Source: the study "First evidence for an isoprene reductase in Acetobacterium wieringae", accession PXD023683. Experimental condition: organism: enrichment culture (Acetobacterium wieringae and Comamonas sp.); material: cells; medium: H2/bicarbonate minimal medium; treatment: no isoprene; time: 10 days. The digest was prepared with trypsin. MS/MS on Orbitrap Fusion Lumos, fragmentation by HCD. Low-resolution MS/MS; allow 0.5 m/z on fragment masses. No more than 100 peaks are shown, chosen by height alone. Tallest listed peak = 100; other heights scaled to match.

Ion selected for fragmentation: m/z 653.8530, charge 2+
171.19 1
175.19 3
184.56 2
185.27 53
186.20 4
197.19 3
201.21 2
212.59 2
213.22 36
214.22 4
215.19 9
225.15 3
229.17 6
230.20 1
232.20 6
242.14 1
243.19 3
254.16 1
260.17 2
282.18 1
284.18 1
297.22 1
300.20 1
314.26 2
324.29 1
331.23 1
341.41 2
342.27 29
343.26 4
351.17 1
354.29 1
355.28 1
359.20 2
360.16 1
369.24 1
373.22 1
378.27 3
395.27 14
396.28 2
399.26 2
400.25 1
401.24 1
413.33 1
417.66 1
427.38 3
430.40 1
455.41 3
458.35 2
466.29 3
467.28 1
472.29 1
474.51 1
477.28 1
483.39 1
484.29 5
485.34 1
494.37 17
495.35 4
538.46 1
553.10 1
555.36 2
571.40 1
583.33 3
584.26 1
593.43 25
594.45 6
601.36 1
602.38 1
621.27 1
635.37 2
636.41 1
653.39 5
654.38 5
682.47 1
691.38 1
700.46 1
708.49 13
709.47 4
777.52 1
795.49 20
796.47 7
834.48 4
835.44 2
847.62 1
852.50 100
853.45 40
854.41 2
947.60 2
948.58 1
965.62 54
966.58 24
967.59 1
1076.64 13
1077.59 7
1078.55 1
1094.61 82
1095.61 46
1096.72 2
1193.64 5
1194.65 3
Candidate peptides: {"LVELGSDVVYGR": "confident, 99%"}
Precursor mass error: -1.1 ppm | Backbone bonds with an ion: 10 of 11 | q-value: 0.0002 | Order not fixed by the main ion series: none
Labelled peaks:
- y1, 175.19
- y2, 232.20
- y3, 395.27
- y5, 593.43
- y6, 708.49
- y7, 795.49
- y8, 852.50
- y9, 965.62
- y10, 1094.61
- y11, 1193.64
- b2, 213.22
- b3, 342.27
- b4, 455.41
- y2-NH3, 215.19
- y3-NH3, 378.27
- y8-H2O, 834.48
- y10-H2O, 1076.64
- a2, 185.27
- a3, 314.26
- a4, 427.38
- a5, 484.29
- y4 or b5-H2O, 494.37
- y3 isotope, 396.28
- y5 isotope, 594.45
- y6 isotope, 709.47
- y7 isotope, 796.47
- y8 isotope, 853.45
- y9 isotope, 966.58
- y10 isotope, 1095.61
- y11 isotope, 1194.65